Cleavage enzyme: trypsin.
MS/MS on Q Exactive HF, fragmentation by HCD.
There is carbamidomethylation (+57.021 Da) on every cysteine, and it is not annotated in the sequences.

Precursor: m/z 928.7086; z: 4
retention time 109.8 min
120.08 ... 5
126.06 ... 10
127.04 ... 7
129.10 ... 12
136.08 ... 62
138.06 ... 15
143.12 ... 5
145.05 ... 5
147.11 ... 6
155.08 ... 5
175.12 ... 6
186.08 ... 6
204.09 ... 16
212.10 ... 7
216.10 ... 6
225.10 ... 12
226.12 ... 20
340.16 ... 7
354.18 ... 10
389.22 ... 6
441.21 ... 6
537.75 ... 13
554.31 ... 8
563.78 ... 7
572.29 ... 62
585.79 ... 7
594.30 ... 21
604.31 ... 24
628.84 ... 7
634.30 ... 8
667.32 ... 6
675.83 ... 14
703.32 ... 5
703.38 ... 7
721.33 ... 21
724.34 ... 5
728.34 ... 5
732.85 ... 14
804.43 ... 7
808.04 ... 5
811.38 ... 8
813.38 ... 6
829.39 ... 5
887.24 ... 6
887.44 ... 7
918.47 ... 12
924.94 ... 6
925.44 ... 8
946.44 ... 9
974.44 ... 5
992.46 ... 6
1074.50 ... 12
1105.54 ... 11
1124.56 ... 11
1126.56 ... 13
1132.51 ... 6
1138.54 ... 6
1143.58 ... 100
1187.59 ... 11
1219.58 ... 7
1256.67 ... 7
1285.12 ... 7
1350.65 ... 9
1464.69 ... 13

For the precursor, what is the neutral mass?
3710.805 Da, the result of (m/z minus 1.00728) times 4.

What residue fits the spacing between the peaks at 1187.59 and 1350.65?
Gap: 163.06 | Match: tyrosine (Y) | Residue mass: 163.06

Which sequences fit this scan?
{"HSPPTNSPQQLYNPGMVSQQTYIPQNTVSQNQK": "99%"}

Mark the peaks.
147.11 y1+ | 389.22 y3+ | 604.31 y5+ | 703.38 y6+ | 804.43 y7+ | 918.47 y8+ | 1143.58 y10+ | 572.29 y10++ | 1256.67 y11+ | 628.84 y11++ | 1124.56 y20++ | 225.10 b2+ | 634.30 b6+ | 721.33 b7+ | 946.44 b9+ | 1074.50 b10+ | 537.75 b10++ | 1187.59 b11+ | 594.30 b11++ | 1350.65 b12+ | 675.83 b12++ | 1464.69 b13+ | 732.85 b13++ | 924.94 b17++ | 1285.12 b23++ | 129.10 y1-H2O+ | 1126.56 y10-NH3+ | 563.78 y10-NH3++ | 703.32 b7-H2O+ | 585.79 b11-NH3++ | 667.32 b12-NH3++ | 724.34 b13-NH3++ | 1138.54 b21-NH3++ | 1219.58 b22-H2O++ | 155.08 PG internal | 212.10 NP internal | 216.10 TN internal | 226.12 PQ internal | 340.16 PQN internal | 354.18 PQQ internal | 441.21 SPQQ internal | 136.08 imm. Y | 925.44 b17++ isotope

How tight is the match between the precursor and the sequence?
Compared with the calculated m/z (928.7010), the error amounts to +8.2 ppm.

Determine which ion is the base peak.
Assignment for m/z 1143.58: y10+, i.e. the last 10 residues (PQNTVSQNQK), charge 1+.

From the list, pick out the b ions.
b2, b6, b7, b9, b10, b11, b12, b13, b17 and b23.